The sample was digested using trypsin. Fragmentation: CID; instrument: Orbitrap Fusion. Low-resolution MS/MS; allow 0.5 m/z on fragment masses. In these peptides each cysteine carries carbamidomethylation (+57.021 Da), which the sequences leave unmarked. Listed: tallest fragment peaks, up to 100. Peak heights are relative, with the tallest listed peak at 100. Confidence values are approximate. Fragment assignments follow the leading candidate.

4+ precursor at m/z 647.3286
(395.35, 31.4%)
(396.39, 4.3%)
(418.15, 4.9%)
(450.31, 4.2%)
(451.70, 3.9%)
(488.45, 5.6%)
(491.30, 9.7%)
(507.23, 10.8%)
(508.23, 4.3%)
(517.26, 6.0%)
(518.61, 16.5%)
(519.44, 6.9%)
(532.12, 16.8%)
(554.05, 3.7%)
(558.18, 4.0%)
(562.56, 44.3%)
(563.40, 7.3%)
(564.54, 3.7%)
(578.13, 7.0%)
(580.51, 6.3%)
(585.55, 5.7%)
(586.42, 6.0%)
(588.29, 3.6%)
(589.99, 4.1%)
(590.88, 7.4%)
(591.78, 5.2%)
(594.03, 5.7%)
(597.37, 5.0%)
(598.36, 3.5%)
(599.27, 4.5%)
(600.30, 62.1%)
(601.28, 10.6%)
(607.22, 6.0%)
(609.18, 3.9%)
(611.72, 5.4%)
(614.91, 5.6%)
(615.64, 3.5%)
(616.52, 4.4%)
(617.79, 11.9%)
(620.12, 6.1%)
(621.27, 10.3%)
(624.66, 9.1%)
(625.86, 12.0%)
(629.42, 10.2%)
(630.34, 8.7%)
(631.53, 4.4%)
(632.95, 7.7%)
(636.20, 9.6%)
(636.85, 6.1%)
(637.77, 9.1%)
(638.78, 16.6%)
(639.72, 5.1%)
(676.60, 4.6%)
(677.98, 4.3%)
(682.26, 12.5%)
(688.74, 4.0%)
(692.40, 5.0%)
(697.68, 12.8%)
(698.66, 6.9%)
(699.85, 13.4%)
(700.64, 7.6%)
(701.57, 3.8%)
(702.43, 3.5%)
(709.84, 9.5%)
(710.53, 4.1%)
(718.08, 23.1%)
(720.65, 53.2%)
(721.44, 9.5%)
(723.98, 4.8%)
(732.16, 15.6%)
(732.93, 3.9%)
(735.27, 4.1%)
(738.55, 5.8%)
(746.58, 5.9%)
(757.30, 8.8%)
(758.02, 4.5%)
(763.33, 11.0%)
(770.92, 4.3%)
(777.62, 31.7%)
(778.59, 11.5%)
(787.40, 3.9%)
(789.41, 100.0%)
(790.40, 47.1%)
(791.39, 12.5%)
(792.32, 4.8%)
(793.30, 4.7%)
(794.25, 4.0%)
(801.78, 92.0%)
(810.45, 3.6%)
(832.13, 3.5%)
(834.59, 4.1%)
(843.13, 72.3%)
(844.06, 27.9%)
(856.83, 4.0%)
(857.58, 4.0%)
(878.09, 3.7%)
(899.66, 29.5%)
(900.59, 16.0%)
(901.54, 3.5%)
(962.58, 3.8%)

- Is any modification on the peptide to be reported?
  No reportable modification.

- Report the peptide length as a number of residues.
  23 amino acid residues.

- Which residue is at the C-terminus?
  Arginine (R).

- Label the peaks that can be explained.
  y7++ 395.35 | b15+++ 562.56 | b16+++ or b5-NH3 600.30 | y6 692.40 | b13++ 697.68 | b14++ 777.62 | y7 789.41 | y7 13C 790.40 | b15++ 843.13 | b16++ 899.66

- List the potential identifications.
  IKDYPTHAASLPVCMIPNCAATR [confident]